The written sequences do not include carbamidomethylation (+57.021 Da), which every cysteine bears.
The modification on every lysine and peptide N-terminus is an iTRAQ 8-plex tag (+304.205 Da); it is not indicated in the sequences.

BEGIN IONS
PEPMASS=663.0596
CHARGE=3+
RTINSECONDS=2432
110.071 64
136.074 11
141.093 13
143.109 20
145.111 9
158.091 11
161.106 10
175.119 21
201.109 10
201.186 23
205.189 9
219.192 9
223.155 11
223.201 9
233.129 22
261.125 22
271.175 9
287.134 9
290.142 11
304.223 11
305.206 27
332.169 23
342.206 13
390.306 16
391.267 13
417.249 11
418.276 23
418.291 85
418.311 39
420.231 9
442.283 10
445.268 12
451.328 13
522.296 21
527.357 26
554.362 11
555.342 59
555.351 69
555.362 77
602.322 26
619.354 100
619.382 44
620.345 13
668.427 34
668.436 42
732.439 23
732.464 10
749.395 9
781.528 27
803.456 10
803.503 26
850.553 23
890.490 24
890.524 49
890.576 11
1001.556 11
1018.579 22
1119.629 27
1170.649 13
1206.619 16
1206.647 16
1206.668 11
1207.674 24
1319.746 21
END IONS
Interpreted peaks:
- 175.119: y1 +R
- 522.296: y4 +YAL
- 619.354: y5 +P
- 732.439: y6 +I
- 890.524: y8 +SA
- 1018.579: y9 +Q
- 1119.629: y10 +T
- 1206.647: y11 +S
- 1319.746: y12 +I
- 418.291: b1 +I
- 555.351: b2 +H
- 668.436: b3 +L
- 781.528: b4 +I
- 391.267: b4²⁺
- 158.091: y1-NH3
- 271.175: y2-NH3
- 602.322: y5-NH3
- 1001.556: y9-NH3
- 850.553: b5-H2O
- 390.306: a1
- 527.357: a2
- 233.129: PY-CO internal
- 261.125: PY internal
- 287.134: QSA internal
- 110.071: Imm-H
- 136.074: Imm-Y
Candidate: IHLISTQSAIPYALR
Reliability: very strong
Runners-up: none close
Chemical formula: C84[13C]7H151N24[15N]O24
Calculated mass: 1986.1569 Da
Precursor mass error: +0.0 ppm
Matched intensity: 52%
Protein's organism: Felis catus
Stretches of unproven order: S8-A9, Y12-L14

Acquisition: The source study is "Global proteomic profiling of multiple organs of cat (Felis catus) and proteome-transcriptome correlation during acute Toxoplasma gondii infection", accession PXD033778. Taxon: Felis catus. Recorded for this sample: time: 7 days post-infection. enzyme=trypsin. Recorded on TripleTOF 5600.